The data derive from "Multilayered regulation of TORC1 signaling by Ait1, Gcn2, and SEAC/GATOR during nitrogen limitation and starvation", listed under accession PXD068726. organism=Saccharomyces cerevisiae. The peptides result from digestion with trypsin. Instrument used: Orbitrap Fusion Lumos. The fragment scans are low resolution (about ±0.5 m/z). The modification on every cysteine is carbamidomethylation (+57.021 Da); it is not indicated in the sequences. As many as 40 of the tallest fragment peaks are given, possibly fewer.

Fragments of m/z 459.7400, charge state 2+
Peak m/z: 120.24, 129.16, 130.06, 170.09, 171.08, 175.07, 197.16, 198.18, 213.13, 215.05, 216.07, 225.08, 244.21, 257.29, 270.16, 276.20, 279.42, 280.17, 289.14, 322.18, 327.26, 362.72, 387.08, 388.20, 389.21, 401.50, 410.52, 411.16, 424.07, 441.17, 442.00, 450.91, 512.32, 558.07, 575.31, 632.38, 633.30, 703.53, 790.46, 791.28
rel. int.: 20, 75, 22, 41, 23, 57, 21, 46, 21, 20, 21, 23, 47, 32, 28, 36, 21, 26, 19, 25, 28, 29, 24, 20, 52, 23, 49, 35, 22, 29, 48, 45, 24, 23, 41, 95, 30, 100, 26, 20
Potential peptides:
1. QSAGDALTR 99%
PTMs: none | Elemental formula: C36H63N13O15 | Monoisotopic mass: 917.4567 Da | Precursor error: +9.6 ppm | Share of listed intensity explained: 46% | Backbone bonds with an ion: 7 of 8 | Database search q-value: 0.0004 | Observed mass: 917.465 Da
Matched peaks:
703.53: y7
632.38: y6
175.07: y1
389.21: y3
198.18: b2-H2O
450.91: p-H2O²⁺
575.31: y5
276.20: y2
633.30: y6 isotope
441.17: b5-H2O
270.16: b3-NH3
790.46: y8
512.32: b6-H2O
216.07: b2